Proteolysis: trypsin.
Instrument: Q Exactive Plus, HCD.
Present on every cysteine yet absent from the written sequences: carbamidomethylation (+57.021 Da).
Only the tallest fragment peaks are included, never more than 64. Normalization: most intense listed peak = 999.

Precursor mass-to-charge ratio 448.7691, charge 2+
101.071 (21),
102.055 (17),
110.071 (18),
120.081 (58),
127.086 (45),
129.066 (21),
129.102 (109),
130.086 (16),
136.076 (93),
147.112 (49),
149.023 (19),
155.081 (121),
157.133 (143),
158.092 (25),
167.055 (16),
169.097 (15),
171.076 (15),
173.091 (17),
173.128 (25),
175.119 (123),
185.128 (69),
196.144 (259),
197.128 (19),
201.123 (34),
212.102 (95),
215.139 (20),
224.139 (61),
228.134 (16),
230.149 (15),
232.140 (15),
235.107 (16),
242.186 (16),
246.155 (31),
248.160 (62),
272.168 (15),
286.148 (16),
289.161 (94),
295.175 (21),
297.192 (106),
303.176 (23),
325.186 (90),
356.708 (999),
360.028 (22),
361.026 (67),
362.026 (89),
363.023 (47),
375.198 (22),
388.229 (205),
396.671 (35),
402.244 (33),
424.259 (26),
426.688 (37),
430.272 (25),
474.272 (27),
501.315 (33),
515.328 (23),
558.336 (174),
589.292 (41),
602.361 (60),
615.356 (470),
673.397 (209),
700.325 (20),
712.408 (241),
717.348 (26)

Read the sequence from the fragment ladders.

The neutral mass of the precursor (m/z 448.7691, 2+) is 895.524 Da.

y-ion series, C-terminus onward, starting at 19.018 (water plus a proton):
y1 175.119: +156.101 = R
y2 232.140: +57.021 = G
y3 289.161: +57.021 = G
y4 388.229: +99.068 = V
y5 501.315: +113.086 = L/I
y6 558.336: +57.021 = G
y7 615.356: +57.020 = G
y8 712.408: +97.052 = P
How far from the last y ion to MH+? 184.12 = perhaps A + L/I (order unknown)

That gives <gap 184.12>PGGLVGGR; these steps do not settle the rest. Read L as L or I.

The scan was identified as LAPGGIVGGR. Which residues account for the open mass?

LA accounts for the 184.12 gap (calc. 184.121).
Its calculated mass is 895.524 Da, and the precursor gives 895.524.

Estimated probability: 0.99
Matched peaks:
127.086 internal-PG-28
155.081 internal-PG
157.133 a2
158.092 y1-17
169.097 internal-AP
175.119 y1
185.128 b2
212.102 internal-PGG
228.134 internal-GGI
232.140 y2
289.161 y3
325.186 internal-PGGI
356.708 y8^2+
388.229 y4
501.315 y5
558.336 y6
615.356 y7
712.408 y8